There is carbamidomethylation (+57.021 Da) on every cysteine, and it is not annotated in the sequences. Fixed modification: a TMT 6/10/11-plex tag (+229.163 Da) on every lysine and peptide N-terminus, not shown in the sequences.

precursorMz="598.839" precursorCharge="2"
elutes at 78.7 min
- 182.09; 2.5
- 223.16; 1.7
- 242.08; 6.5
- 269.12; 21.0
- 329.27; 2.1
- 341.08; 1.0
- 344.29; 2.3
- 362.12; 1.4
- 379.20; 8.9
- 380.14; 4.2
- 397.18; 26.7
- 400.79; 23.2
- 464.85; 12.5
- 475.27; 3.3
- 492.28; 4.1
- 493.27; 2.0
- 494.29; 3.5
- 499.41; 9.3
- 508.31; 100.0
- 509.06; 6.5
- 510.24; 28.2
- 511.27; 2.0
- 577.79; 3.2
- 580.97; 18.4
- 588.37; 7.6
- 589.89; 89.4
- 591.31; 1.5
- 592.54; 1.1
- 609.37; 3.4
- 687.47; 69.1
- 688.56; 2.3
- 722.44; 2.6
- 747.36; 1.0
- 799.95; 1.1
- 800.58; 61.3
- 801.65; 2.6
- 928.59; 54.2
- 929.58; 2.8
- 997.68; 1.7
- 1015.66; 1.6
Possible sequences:
1. SSALVIQSY [very high]
Mods: only the fixed ones
Elemental formula: C51[13C]4H90N11[15N]O17
Theoretical neutral mass: 1195.6651 Da
Cleavages seen: 6 of 8
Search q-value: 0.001
Protein match: Unconventional myosin-Ib (MYO1B, O43795)
Residues: 752-760
Measured neutral mass: 1195.663 Da
Explained peaks: 589.89 is prec-H2O^2; 687.47 is b5; 800.58 is b6; 928.59 is b7; 510.24 is y4; 397.18 is y3; 269.12 is y2; 379.20 is y3-H2O; 588.37 is b4; 492.28 is y4-H2O; 609.37 is y5; 475.27 is b3; 929.58 is b7 13C; 801.65 is b6 13C; 722.44 is y6; 182.09 is y1; 688.56 is b5 13C; 511.27 is y4 13C; 997.68 is b8-H2O; 1015.66 is b8; 591.31 is y5-H2O

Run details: The sample was obtained from Homo sapiens. Sample conditions: fraction: 2. Proteins were proteolysed with trypsin. Mass spectrometer: Orbitrap Fusion Lumos. Fragmentation method: CID. MS2 resolution: low (0.5 m/z tolerance).